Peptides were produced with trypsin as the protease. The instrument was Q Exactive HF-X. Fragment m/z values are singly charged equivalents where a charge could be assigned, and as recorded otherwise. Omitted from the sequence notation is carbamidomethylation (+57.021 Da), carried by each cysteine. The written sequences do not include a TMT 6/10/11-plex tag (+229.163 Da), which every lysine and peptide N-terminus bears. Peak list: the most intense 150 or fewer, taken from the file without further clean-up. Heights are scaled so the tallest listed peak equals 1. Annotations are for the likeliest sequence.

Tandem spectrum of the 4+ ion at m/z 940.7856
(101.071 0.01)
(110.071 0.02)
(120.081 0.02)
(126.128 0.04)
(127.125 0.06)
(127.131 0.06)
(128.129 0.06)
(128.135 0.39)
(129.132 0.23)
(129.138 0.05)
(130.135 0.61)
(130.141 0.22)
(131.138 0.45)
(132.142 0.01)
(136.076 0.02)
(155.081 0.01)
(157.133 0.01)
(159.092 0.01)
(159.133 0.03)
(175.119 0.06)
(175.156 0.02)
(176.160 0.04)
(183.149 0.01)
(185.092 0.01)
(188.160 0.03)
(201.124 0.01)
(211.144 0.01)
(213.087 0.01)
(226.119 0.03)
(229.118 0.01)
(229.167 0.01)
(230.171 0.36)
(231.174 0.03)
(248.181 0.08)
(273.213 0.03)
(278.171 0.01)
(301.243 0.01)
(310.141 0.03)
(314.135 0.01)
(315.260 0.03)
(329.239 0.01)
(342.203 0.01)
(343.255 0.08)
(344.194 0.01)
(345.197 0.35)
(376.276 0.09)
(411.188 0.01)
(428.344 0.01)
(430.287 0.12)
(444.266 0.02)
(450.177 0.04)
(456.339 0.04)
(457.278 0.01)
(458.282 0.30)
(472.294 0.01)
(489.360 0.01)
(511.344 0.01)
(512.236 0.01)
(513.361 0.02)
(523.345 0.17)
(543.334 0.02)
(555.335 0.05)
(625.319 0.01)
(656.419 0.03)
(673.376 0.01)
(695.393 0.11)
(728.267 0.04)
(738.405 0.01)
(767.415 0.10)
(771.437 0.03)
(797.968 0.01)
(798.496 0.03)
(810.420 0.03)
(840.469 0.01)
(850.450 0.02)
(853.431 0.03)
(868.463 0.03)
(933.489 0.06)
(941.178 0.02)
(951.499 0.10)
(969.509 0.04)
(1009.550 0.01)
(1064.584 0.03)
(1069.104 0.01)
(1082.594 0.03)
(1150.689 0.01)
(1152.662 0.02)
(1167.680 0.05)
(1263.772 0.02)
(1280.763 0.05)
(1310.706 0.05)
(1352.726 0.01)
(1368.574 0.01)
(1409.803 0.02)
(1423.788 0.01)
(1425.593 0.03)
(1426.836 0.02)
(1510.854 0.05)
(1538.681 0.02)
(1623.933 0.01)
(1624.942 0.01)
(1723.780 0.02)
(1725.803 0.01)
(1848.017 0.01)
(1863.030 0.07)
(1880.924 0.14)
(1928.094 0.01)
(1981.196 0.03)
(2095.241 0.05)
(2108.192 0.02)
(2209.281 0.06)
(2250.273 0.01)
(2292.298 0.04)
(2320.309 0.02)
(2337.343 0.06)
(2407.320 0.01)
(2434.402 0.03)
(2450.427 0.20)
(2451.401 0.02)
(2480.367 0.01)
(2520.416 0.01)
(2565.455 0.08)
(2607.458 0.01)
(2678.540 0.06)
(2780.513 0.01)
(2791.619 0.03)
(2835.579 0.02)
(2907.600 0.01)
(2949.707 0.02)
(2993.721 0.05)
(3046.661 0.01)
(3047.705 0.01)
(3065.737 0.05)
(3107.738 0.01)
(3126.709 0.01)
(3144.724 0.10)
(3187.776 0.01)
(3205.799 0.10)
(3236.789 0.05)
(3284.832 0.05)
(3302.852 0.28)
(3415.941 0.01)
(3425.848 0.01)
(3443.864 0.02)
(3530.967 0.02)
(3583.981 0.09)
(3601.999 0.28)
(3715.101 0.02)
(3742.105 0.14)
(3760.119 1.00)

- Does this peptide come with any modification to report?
  Negative.

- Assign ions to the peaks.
  101.071 is imm(Q); 120.081 is imm(F); 126.128 is reporter ion; 127.125 is reporter ion; 127.131 is reporter ion; 128.129 is reporter ion; 128.135 is reporter ion; 129.132 is reporter ion; 129.138 is reporter ion; 130.135 is reporter ion; 130.141 is reporter ion; 131.138 is reporter ion; 132.142 is reporter ion 13C; 183.149 is internal LP-CO; 185.092 is internal PD-CO; 201.124 is internal LD-CO; 211.144 is internal LP; 213.087 is internal PD; 229.118 is internal LD; 230.171 is intact tag; 231.174 is intact tag 13C; 310.141 is internal PPD; 314.135 is internal PDT; 342.203 is internal LLD; 345.197 is b1; 376.276 is y1; 411.188 is internal PPDT; 430.287 is a2; 458.282 is b2; 512.236 is internal PPDTT; 523.345 is y2; 555.335 is b3; 625.319 is internal PPDTTL; 695.393 is y4; 767.415 is b5; 810.420 is y5; 840.469 is a6; 850.450 is b6-H2O; 868.463 is b6; 951.499 is b7-H2O; 969.509 is b7; 1064.584 is b8-H2O; 1069.104 is b15++; 1082.594 is b8; 1167.680 is y6; 1280.763 is y7; 1310.706 is b10; 1409.803 is y8; 1423.788 is b11; 1510.854 is y9; 1623.933 is y10; 1624.942 is y10 13C; 1981.196 is y11; 2095.241 is y12; 2209.281 is y13; 2250.273 is b16; 2320.309 is y14-NH3; 2337.343 is y14; 2450.427 is y15; 2480.367 is b18; 2565.455 is y16; 2678.540 is y17; 2791.619 is y18; 2993.721 is y20; 3047.705 is b21-H2O; 3065.737 is b21; 3187.776 is y22-H2O; 3205.799 is y22; 3284.832 is y23-H2O; 3302.852 is y23; 3415.941 is y24; 3760.119 is parent

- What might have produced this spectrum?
  1) DLPPDTTLLDLQNNKITEIKDGDFK 99%

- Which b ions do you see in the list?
  b1, b2, b3, b5, b6, b7, b8, b10, b11, b15, b16, b18 and b21.